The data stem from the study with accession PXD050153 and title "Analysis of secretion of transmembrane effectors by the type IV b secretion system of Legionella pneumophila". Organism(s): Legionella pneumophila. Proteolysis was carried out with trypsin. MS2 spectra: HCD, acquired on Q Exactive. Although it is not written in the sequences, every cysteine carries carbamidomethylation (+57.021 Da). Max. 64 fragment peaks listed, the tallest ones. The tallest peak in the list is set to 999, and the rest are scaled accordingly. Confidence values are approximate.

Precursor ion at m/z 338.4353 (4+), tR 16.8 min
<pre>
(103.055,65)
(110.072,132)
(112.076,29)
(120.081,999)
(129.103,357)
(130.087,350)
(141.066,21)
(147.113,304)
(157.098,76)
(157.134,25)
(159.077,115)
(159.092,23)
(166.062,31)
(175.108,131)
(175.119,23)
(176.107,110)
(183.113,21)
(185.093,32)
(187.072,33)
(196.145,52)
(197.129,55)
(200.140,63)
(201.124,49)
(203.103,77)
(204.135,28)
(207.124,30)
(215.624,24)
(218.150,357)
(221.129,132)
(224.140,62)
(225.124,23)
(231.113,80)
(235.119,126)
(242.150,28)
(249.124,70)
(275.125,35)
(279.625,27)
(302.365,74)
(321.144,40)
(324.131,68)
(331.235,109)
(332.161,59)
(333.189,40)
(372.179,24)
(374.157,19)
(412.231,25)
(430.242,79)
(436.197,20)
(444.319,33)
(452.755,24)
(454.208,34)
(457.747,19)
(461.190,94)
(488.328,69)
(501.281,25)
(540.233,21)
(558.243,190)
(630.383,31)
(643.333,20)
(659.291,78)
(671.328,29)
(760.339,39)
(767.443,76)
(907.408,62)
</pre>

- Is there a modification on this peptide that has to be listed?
  The answer is no.

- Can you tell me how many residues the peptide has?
  12 residues.

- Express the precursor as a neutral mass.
  1349.712 Da = 4 × (m/z − 1.00728).

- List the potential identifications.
  FTTPHHADLLAK (confidence 99%)

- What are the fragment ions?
  Imm-H = 110.072; Imm-F = 120.081; y1-H2O = 129.103; y1-NH3 = 130.087; y1 = 147.113; internal AD-CO = 159.077; internal TT-CO = 175.108; internal TT-H2O = 185.093; internal AD = 187.072; y2-H2O = 200.140; y2-NH3 = 201.124; internal TT = 203.103; internal PH-CO = 207.124; y2 = 218.150; a2 = 221.129; b2-H2O = 231.113; internal PH = 235.119; b2 = 249.124; internal HH = 275.125; internal HAD = 324.131; y3 = 331.235; b3-H2O = 332.161; internal PHH = 372.179; y4 = 444.319; y8 2+ = 452.755; b8 2+ = 454.208; internal HHAD = 461.190; y9 2+ = 501.281; internal PHHAD = 558.243; y6 = 630.383; internal PHHADL = 671.328; y7 = 767.443; b8 = 907.408

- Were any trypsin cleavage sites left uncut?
  None.

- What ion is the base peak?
  The ion Imm-F gives the peak at m/z 120.081; it corresponds to the immonium ion of phenylalanine.

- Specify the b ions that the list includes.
  b2 and b8.